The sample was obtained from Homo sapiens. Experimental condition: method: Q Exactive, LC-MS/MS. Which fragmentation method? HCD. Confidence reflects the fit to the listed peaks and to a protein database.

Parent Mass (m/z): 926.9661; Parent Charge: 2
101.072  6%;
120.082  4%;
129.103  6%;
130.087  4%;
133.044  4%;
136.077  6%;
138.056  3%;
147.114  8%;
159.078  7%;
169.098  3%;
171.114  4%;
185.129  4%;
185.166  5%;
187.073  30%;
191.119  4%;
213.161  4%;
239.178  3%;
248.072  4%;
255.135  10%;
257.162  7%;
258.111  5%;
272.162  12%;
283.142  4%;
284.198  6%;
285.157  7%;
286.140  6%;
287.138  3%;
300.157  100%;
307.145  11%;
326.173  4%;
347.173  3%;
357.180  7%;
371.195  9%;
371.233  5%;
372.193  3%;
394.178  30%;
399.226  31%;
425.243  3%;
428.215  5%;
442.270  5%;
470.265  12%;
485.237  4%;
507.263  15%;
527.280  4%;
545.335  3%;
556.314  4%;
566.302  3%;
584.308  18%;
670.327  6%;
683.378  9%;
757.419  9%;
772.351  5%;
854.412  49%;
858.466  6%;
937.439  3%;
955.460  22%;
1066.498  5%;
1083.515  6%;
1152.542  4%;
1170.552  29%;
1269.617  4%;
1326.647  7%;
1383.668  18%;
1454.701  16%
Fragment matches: {"147.114": "y(1)", "307.145": "y(2)", "394.178": "y(3)", "507.263": "y(4)", "670.327": "y(5)", "854.412": "y(7)", "955.460": "y(8)", "1083.515": "y(9)", "1170.552": "y(10)", "1269.617": "y(11)", "1326.647": "y(12)", "1383.668": "y(13)", "1454.701": "y(14)", "187.073": "b(2)", "300.157": "b(3)", "399.226": "b(4)", "470.265": "b(5)", "527.280": "b(6)", "584.308": "b(7)", "683.378": "b(8)", "129.103": "y(1)-H2O", "130.087": "y(1)-NH3", "1066.498": "y(9)-NH3", "1152.542": "y(10)-H2O", "566.302": "b(7)-H2O", "159.078": "a(2)", "272.162": "a(3)", "371.233": "a(4)", "442.270": "a(5)", "556.314": "a(7)", "171.114": "internal VA", "185.129": "internal AL", "185.166": "internal LV-CO", "213.161": "internal LV", "248.072": "internal SC[Carbamidomethyl]", "284.198": "internal ALV", "285.157": "internal VAGG", "286.140": "internal TPS", "101.072": "imm. Q", "133.044": "imm. C(cam)", "136.077": "imm. Y"}
Best match: DALVAGGVSQTPSYLSC[Carbamidomethyl]K 99%
Modifications: carbamidomethylation on C17 | Calculated mass: 1851.9037 Da | Mass error: +7.5 ppm | Cleavages seen: 15 of 17 | From protein: Betaine--homocysteine S-methyltransferase 1 (BHMT, Q93088) | Residues: 115-132 | Neutral mass: 1851.918 Da | Order not shown by the fragments: D1-A2, P12-S13